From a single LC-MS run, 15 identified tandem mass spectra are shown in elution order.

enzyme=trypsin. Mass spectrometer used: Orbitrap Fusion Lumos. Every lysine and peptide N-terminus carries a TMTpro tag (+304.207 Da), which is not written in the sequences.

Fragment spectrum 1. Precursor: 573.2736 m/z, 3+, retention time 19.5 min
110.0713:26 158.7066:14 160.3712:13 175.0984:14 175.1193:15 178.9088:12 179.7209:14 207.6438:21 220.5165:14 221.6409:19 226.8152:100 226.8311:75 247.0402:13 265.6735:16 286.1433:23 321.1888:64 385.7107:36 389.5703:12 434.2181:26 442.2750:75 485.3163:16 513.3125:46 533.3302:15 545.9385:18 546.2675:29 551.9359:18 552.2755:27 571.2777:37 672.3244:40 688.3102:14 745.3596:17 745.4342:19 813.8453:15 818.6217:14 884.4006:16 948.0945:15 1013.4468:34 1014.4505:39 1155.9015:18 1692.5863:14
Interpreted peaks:
- b1+, 442.2750
- b3++, 321.1888
- b2+, 513.3125
- y5+, 672.3244
- y8-CH4SO+ M+1, 1014.4505
- y4+, 571.2777
- b4++, 385.7107
- y8-CH4SO+, 1013.4468
- y3+, 434.2181
- imm H, 110.0713
- y4++, 286.1433
- b1++, 221.6409
- a2+, 485.3163
- y7-CH4SO+, 884.4006
- y1+, 175.1193
Proposed sequence: HAQEEM[Oxidation]THMQR (99%)

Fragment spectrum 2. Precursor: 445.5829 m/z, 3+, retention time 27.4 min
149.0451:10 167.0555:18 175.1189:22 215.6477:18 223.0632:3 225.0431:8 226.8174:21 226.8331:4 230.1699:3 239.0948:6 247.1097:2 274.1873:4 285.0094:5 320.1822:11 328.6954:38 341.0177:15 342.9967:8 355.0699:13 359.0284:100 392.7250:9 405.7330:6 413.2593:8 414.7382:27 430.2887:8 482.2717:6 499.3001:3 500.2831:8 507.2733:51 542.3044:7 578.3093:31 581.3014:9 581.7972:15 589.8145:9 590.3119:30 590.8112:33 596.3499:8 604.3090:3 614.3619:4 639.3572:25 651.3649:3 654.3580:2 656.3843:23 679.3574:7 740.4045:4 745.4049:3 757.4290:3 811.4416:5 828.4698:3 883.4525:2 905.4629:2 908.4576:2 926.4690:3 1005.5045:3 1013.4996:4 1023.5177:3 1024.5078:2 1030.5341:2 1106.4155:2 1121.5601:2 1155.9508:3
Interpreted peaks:
- b2+, 507.2733
- y5++, 328.6954
- b3+, 578.3093
- y7++, 414.7382
- y5-NH3+, 639.3572
- y5+, 656.3843
- y1+, 175.1189
- y3++, 215.6477
- y5-NH3++, 320.1822
- y3+, 430.2887
- y3-NH3+, 413.2593
- b4+, 679.3574
- y4-NH3+, 542.3044
- y7-H2O++, 405.7330
- internal PEVR, 482.2717
- y7-NH3+, 811.4416
- y6-NH3+, 740.4045
- y6+, 757.4290
- a4+, 651.3649
- y8-NH3+, 926.4690
- y7+, 828.4698
Proposed sequence: SDATPEVRR (99%)

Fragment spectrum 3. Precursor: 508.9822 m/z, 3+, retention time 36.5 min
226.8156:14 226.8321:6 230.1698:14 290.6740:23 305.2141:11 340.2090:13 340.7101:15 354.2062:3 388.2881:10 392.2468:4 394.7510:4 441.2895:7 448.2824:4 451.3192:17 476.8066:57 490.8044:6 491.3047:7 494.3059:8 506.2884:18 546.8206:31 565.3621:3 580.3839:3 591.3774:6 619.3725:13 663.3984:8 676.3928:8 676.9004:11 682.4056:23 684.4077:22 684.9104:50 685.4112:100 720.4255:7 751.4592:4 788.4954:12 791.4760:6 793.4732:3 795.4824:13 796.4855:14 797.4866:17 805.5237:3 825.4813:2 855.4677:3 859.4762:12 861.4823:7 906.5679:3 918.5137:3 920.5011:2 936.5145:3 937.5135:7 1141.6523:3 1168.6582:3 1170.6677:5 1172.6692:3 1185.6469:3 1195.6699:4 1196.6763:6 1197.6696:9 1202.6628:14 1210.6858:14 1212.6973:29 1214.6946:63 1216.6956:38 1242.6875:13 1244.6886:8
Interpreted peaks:
- b2+, 506.2884
- y1+, 451.3192
- b3+, 619.3725
- y4-NH3+, 788.4954
- whole tag, 305.2141
- b4+, 720.4255
- a3+, 591.3774
- y4-NH3++, 394.7510
- b1+, 392.2468
- y4+, 805.5237
- y5+, 906.5679
- b6+, 918.5137
Proposed sequence: SNITPTRK (90%)

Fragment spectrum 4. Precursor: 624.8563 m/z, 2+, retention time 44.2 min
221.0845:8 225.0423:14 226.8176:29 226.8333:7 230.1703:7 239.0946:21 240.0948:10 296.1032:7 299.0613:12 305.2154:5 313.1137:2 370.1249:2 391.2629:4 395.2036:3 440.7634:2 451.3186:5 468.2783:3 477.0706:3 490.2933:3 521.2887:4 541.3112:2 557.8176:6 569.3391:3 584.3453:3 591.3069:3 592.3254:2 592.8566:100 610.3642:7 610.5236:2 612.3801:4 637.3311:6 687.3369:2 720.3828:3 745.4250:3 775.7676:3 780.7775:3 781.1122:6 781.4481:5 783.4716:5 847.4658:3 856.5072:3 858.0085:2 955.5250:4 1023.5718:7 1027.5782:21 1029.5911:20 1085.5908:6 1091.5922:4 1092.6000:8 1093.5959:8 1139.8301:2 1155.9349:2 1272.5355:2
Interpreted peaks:
- precursor-CH4SO++, 592.8566
- b3+, 637.3311
- b5-CH4SO+, 783.4716
- whole tag, 305.2154
- y5+, 612.3801
- a1+, 391.2629
- b5+, 847.4658
- b2+, 490.2933
Proposed sequence: NAM[Oxidation]PLLNR (90%)

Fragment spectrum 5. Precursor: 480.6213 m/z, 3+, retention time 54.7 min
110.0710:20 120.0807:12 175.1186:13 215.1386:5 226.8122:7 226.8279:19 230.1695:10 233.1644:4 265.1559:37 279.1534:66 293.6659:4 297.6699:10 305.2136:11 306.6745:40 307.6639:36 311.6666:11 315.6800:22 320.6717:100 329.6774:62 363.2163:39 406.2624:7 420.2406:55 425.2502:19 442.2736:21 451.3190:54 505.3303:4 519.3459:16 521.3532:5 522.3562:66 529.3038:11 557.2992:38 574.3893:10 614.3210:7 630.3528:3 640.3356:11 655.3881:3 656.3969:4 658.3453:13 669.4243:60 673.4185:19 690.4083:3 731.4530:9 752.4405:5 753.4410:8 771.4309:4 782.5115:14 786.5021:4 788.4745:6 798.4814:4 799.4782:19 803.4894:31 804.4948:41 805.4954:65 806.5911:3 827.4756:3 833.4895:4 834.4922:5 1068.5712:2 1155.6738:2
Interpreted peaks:
- b3-H2O++, 320.6717
- y2+, 522.3562
- b2++, 279.1534
- b3++, 329.6774
- y3+, 669.4243
- b1+, 420.2406
- y1+, 451.3190
- b2+, 557.2992
- imm H, 110.0710
- y4+, 782.5115
- b3+, 658.3453
- imm F, 120.0807
- b3-H2O+, 640.3356
- a2+, 529.3038
- whole tag, 305.2136
- internal TL, 215.1386
- y2-NH3+, 505.3303
- b4+, 771.4309
- a3+, 630.3528
Proposed sequence: DHTLFAK (99%)

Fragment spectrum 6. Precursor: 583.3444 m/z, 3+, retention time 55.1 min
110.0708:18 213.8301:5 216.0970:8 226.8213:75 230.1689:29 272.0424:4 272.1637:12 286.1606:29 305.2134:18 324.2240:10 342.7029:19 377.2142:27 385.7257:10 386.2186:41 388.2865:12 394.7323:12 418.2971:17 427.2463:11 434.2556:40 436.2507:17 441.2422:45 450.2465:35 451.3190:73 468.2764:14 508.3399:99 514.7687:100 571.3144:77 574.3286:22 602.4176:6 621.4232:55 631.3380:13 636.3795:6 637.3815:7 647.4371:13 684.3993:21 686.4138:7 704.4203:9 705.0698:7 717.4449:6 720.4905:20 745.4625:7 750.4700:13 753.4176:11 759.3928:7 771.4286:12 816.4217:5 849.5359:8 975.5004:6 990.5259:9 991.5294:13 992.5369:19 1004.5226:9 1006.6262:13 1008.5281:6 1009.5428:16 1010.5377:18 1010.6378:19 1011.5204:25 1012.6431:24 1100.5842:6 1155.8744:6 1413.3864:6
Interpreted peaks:
- b6++, 514.7687
- y2+, 508.3399
- b2+, 571.3144
- y1+, 451.3190
- y3+, 621.4232
- b5-H2O++, 441.2422
- b4++, 386.2186
- b1+, 434.2556
- b5++, 450.2465
- b2++, 286.1606
- b4-H2O++, 377.2142
- b3+, 684.3993
- y4+, 720.4905
- b3++, 342.7029
- imm H, 110.0708
- whole tag, 305.2134
- b4+, 771.4286
- b4-H2O+, 753.4176
- internal SQ, 216.0970
- y5+, 849.5359
Proposed sequence: EHLSQEVLGK (99%)

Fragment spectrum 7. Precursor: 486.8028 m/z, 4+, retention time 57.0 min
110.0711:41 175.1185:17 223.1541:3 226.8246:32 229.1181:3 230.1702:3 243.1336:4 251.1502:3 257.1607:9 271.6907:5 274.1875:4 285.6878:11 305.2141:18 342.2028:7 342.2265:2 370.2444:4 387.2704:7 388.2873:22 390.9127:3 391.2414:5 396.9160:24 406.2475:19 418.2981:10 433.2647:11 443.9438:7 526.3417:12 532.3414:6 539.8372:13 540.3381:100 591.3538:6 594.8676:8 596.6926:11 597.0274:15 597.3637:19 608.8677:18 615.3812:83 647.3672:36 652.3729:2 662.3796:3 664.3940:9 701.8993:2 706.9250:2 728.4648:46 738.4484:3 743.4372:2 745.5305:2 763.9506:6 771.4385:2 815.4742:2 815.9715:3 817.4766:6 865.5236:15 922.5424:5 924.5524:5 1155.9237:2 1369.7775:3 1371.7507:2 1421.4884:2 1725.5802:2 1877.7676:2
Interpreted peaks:
- b4++, 540.3381
- y5+, 615.3812
- y6+, 728.4648
- imm H, 110.0711
- b3+, 647.3672
- b5+++, 406.2475
- b5++, 608.8677
- whole tag, 305.2141
- y1+, 175.1185
- y7+, 865.5236
- y7++, 433.2647
- b1+, 418.2981
- y2-NH3+, 257.1607
- y3+, 387.2704
- internal IEV, 342.2028
- b6+++, 443.9438
- b2+, 532.3414
- y10++, 763.9506
- y3-NH3+, 370.2444
- internal IE, 243.1336
- y2+, 274.1875
- internal HI-CO, 223.1541
- internal NDK, 662.3796
- internal HI, 251.1502
- internal EV, 229.1181
- y9++, 706.9250
Proposed sequence: INDKHIEVIVR (99%)
Protein: DNA-directed RNA polymerase subunit beta' (rpoC, Q6MJ10); Protein positions: 1228-1238

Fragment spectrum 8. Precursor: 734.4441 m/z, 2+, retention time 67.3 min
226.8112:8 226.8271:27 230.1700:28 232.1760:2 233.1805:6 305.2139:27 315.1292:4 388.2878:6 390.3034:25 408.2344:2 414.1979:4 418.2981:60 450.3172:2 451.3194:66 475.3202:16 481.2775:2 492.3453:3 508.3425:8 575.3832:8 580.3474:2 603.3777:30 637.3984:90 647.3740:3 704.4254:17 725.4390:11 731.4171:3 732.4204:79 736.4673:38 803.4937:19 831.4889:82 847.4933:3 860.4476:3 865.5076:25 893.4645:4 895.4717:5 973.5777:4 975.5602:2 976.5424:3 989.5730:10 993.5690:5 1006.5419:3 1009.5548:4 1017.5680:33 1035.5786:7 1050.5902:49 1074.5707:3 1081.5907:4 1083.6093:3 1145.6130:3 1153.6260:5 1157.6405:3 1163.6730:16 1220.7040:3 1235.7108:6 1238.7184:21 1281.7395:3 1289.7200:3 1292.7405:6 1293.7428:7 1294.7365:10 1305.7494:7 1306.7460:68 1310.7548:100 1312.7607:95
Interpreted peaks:
- y2+, 637.3984
- b5+, 831.4889
- b4+, 732.4204
- y1+, 451.3194
- b1+, 418.2981
- y6+, 1050.5902
- y3+, 736.4673
- b6+, 1017.5680
- b3+, 603.3777
- whole tag, 305.2139
- y4+, 865.5076
- a1+, 390.3034
- a5+, 803.4937
- a4+, 704.4254
- b2+, 475.3202
- precursor-H2O++, 725.4390
- a6+, 989.5730
- a3+, 575.3832
- y5+, 993.5690
- internal GQE, 315.1292
- internal GQEV, 414.1979
- y5-NH3+, 976.5424
- y4-H2O+, 847.4933
- y5-H2O+, 975.5602
Proposed sequence: LGQEVWK (99%)

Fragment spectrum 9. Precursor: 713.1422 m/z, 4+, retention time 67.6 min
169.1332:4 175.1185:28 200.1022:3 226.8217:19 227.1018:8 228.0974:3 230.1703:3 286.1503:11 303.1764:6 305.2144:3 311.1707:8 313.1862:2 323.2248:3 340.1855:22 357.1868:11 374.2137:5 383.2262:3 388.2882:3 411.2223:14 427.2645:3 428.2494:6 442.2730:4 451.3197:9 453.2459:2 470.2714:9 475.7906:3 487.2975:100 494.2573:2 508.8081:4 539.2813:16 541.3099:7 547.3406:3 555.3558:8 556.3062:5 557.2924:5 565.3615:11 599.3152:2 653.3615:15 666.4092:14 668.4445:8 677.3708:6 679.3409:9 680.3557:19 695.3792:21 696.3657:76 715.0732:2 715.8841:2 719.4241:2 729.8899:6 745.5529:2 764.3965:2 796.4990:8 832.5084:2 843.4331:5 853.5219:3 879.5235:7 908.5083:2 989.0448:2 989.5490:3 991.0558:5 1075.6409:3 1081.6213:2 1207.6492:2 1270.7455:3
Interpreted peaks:
- b9++, 680.3557
- y3+, 666.4092
- y2+, 565.3615
- y1+, 451.3197
- b3+, 668.4445
- b4+, 796.4990
- b2+, 555.3558
- internal PVN, 311.1707
- y5+, 879.5235
- b7++, 541.3099
- b10++, 729.8899
- b13-H2O++, 843.4331
- b1+, 442.2730
- b5+, 853.5219
- whole tag, 305.2144
- b6++, 475.7906
- b5++, 427.2645
- y7+, 1075.6409
- internal VNV, 313.1862
- b7+, 1081.6213
- b11-H2O++, 764.3965
Proposed sequence: HIIQGPMYDVSGTAPVNVTNK (99%)

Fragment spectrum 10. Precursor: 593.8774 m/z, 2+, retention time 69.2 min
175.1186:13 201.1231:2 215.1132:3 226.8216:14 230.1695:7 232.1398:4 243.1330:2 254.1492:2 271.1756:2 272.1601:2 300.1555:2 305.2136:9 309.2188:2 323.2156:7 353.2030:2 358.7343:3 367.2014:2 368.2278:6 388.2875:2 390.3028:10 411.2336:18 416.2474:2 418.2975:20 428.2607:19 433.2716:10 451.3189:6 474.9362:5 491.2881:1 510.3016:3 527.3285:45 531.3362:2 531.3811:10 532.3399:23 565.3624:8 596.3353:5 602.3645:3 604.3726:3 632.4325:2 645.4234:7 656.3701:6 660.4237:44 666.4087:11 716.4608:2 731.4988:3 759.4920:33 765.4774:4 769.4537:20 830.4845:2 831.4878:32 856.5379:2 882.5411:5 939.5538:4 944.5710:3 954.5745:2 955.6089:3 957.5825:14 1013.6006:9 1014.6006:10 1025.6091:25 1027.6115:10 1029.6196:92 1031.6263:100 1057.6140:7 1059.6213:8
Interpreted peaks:
- y5+, 527.3285
- b3+, 660.4237
- b4+, 759.4920
- y7+, 769.4537
- b1+, 418.2975
- y4+, 428.2607
- y4-NH3+, 411.2336
- y1+, 175.1186
- b2+, 531.3811
- a1+, 390.3028
- whole tag, 305.2136
- y6+, 656.3701
- y2+, 232.1398
- a4+, 731.4988
- y2-NH3+, 215.1132
- b6+, 955.6089
- y5-NH3+, 510.3016
- a3+, 632.4325
- internal PVG, 254.1492
- b5+, 856.5379
Proposed sequence: ILEVPVGR (99%)

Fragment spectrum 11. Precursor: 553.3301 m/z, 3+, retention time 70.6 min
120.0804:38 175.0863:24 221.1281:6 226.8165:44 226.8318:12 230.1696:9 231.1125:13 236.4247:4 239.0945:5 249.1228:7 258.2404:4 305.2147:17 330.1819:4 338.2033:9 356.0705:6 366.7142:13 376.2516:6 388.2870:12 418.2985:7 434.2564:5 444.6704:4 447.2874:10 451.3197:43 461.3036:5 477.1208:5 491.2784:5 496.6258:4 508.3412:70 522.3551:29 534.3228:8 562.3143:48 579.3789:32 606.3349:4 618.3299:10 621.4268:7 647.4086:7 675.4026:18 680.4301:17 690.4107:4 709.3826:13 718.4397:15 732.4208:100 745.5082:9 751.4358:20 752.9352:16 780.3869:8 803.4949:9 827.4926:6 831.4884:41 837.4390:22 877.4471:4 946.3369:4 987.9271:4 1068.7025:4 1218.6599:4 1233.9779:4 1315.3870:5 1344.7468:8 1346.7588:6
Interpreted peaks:
- b5+, 732.4208
- y2+, 508.3412
- b3+, 562.3143
- y1+, 451.3197
- b6+, 831.4884
- imm F, 120.0804
- y3+, 579.3789
- b4+, 675.4026
- y4+, 680.4301
- whole tag, 305.2147
- internal FT-H2O, 231.1125
- a6+, 803.4949
- a3+, 534.3228
- a4+, 647.4086
- internal FT, 249.1228
- y5+, 827.4926
- internal FT-CO, 221.1281
- b1+, 434.2564
- b2+, 491.2784
Proposed sequence: EGAIGVFTAGK (99%)

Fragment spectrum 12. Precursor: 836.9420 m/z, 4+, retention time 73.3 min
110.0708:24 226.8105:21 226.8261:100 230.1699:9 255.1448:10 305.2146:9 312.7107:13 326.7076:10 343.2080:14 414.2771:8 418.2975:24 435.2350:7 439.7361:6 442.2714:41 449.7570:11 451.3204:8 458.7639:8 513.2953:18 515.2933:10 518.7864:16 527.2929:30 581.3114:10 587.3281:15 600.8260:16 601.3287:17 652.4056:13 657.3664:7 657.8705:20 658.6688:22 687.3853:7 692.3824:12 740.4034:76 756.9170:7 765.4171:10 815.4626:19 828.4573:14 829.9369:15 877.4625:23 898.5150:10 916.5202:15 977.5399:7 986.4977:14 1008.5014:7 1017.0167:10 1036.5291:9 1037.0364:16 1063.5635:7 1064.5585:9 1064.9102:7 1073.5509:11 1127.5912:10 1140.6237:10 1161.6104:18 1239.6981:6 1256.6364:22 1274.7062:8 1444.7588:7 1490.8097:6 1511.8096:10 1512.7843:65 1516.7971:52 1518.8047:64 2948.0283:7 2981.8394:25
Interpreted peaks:
- y7+, 740.4034
- b1+, 442.2714
- b6++, 527.2929
- imm H, 110.0708
- y8+, 877.4625
- y23-H2O++, 1256.6364
- y11+, 1161.6104
- b7++ M+1, 601.3287
- b7++, 600.8260
- b5+, 916.5202
- b14++, 986.4977
- y3+, 343.2080
- b3+, 652.4056
- b5-H2O++, 449.7570
- y5+, 515.2933
- y11++, 581.3114
- b3++, 326.7076
- b5-H2O+, 898.5150
- whole tag, 305.2146
- b5++, 458.7639
- a1+, 414.2771
- y13++, 687.3853
- b8++, 657.3664
Proposed sequence: HPIYTHFLSQEAQDVIGQVHPQTAPAR (99%)

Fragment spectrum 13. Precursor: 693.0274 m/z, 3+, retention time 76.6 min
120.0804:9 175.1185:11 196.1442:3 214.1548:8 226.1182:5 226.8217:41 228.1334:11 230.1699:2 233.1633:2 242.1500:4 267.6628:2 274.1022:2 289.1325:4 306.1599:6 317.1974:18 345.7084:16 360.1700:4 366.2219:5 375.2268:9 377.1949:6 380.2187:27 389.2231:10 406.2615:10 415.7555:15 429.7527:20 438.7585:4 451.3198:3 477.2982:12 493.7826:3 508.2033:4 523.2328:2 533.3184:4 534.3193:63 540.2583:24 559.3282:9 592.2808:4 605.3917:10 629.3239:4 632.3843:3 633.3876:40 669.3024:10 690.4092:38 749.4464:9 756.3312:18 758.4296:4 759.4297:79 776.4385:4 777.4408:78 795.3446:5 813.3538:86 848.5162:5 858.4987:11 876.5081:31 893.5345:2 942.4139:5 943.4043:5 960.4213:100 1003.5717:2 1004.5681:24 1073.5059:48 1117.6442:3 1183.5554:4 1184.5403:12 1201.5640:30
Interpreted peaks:
- y8+, 960.4213
- y7+, 813.3538
- b6-H2O+, 759.4297
- b6+, 777.4408
- b3+, 534.3193
- y9+, 1073.5059
- b4+, 633.3876
- b5+, 690.4092
- b7+, 876.5081
- y10+, 1201.5640
- b8+, 1004.5681
- y4+, 540.2583
- y6+, 756.3312
- y10-NH3+, 1184.5403
- b2+, 477.2982
- b7-H2O+, 858.4987
- y1+, 175.1185
- internal VQ, 228.1334
- y5+, 669.3024
- b1+, 406.2615
- a4+, 605.3917
- imm F, 120.0804
- a6+, 749.4464
- internal QL-CO, 214.1548
- y2+, 306.1599
- y3+, 377.1949
- a7+, 848.5162
- y8-NH3+, 943.4043
- y8-H2O+, 942.4139
- y7-H2O+, 795.3446
- y3-NH3+, 360.1700
- y2-NH3+, 289.1325
- internal QL, 242.1500
- y10-H2O++, 592.2808
- y10-H2O+, 1183.5554
- b9+, 1117.6442
- y4-NH3+, 523.2328
- internal GSE, 274.1022
Proposed sequence: TAGVGSVQLFGSEYAMR (99%)

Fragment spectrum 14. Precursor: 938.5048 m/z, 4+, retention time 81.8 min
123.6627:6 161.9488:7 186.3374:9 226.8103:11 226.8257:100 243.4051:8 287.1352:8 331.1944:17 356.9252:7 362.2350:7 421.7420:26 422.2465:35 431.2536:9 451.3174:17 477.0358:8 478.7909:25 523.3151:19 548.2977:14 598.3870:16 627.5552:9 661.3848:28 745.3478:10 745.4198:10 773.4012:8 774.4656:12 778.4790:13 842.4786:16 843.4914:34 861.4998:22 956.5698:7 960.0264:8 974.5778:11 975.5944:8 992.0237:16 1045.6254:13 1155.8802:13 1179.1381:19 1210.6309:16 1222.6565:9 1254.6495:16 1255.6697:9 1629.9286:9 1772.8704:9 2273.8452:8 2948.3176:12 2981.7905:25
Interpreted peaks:
- b5-H2O+, 843.4914
- b3+, 661.3848
- y4++, 421.7420
- b5+, 861.4998
- y1+, 451.3174
- y4+, 842.4786
- y19++, 1210.6309
- y2+, 598.3870
- b2+, 548.2977
- b7+, 1045.6254
- y4-CH4SO+, 778.4790
- b4+, 774.4656
- b6+, 974.5778
- y3+, 745.4198
- internal AQS, 287.1352
- b6-H2O+, 956.5698
Proposed sequence: NELLSLAAQSPNQVTGVRPNGLEDTPM[Oxidation]FK (90%)

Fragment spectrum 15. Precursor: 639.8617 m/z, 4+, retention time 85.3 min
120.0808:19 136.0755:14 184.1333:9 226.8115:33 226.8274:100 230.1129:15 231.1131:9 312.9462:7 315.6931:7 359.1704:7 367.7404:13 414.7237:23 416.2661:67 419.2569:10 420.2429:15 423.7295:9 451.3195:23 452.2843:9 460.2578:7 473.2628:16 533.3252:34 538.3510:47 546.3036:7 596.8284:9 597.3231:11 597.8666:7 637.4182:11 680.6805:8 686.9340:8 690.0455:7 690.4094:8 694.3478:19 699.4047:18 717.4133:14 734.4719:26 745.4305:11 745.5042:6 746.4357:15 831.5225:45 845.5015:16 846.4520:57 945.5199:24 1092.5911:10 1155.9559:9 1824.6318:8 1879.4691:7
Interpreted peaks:
- y5++, 416.2661
- b5+, 846.4520
- y2+, 538.3510
- y5+, 831.5225
- b2+, 533.3252
- y4+, 734.4719
- b6+, 945.5199
- y1+, 451.3195
- imm F, 120.0808
- b4-H2O+, 699.4047
- internal TQ, 230.1129
- b1+, 420.2429
- b4+, 717.4133
- imm Y, 136.0755
- y4++, 367.7404
- y3+, 637.4182
- b7+, 1092.5911
Proposed sequence: DLPSEVFTQIYQPPVSK (99%)